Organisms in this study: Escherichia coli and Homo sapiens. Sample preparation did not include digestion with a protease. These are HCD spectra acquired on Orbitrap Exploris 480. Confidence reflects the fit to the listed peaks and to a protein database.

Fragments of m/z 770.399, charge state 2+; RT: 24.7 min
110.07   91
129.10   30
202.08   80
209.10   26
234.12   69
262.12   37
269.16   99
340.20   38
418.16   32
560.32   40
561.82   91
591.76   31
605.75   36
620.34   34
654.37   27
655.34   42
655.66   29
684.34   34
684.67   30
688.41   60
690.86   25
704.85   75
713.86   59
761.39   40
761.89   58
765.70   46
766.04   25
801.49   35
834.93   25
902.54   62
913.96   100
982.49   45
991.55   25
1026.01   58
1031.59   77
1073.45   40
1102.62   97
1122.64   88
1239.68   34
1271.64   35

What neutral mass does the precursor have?
1538.783 Da, obtained as 2 × (m/z − 1.00728).

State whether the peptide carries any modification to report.
No.

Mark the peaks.
  269.16 y2 +HL
  340.20 y3 +A
  654.37 y5 +WK
  1122.64 y9
  561.82 y9++
  202.08 b2 +SN
  418.16 b4 +TD
  1271.64 b11
  704.85 b12++ +H
  761.39 prec-H2O++
  761.89 prec-NH3++
  110.07 imm H

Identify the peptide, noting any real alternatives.
SNTDPDKKWKAHL
ID confidence: 0.99
Looks chimeric with: NFSHGTHEYHAETIKNVRTA [z=3] - b2 262.12, y5 560.32, y6 688.41, y7 801.49, y8 902.54, y9 1031.59, y10 1102.62, y11 1239.68